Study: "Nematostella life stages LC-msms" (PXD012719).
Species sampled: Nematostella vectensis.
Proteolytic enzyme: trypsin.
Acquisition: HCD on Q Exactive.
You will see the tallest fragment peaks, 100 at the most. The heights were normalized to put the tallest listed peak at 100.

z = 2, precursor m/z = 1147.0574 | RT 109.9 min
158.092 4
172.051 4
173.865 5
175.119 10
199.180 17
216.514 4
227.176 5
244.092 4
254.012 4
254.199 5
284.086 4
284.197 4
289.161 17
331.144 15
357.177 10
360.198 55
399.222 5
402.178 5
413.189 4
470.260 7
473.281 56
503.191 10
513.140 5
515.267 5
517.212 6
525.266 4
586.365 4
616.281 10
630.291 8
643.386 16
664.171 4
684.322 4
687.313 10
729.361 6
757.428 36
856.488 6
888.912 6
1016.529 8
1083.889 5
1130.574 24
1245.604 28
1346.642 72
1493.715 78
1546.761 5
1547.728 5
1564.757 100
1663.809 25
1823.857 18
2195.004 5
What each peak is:
175.119,y1
289.161,y2
360.198,y3
473.281,y4
586.365,y5
643.386,y6
757.428,y7
856.488,y8
1016.529,y9
1130.574,y10
1245.604,y11
1346.642,y12
1493.715,y13
1564.757,y14
1663.809,y15
1823.857,y16
227.176,b2
284.197,b3
399.222,b4
470.260,b5
630.291,b6
729.361,b7
158.092,y1-NH3
1546.761,y14-H2O
1547.728,y14-NH3
199.180,a2
244.092,int. GDA
331.144,int. AC(cam)V
357.177,int. IGDA
402.178,int. AC(cam)VA
Rank 1: LIGDAC(cam)VAFTDNC(cam)VNGIIANR, 0.99
Molecular formula: C96H157N29O32S2
Bonds covered: 19 of 20
Source protein: fumarate hydratase (NEMVEDRAFT_v1g237597, A7SYK1)
Location: 410-430
Measured neutral mass: 2292.100 Da
Residues the ladder does not order: none